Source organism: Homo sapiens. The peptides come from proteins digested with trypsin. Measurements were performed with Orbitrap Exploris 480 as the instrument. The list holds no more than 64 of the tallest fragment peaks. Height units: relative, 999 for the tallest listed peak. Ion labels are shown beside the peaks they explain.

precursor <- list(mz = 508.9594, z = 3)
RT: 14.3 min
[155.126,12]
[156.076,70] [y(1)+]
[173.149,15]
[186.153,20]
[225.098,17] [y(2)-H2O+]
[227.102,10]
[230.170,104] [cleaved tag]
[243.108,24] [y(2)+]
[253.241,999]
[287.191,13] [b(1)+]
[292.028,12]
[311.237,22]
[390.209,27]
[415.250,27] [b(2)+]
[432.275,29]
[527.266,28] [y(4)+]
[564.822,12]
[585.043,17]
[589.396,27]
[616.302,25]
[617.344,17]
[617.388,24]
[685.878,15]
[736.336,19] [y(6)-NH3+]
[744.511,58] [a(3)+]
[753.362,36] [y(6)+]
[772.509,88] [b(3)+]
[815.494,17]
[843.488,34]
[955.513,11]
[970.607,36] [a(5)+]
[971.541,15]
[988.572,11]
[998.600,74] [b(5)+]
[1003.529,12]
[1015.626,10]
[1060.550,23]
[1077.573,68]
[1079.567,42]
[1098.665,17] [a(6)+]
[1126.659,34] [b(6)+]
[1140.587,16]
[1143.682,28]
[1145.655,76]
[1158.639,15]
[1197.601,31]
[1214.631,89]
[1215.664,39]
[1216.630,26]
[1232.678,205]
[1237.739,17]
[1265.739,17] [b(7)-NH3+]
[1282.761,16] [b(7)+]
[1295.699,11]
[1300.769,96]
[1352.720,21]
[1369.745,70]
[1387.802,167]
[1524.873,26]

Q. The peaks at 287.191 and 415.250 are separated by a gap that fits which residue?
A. Spacing 128.059 -> glutamine (Q), residue mass 128.059.

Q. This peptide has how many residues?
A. The peptide is 9 residues long.

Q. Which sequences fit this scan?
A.
1. (+229.16)-GQK(+229.16)PEQRSH: 99%

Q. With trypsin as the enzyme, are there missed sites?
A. Cleavage was missed after R7, for a total of 1.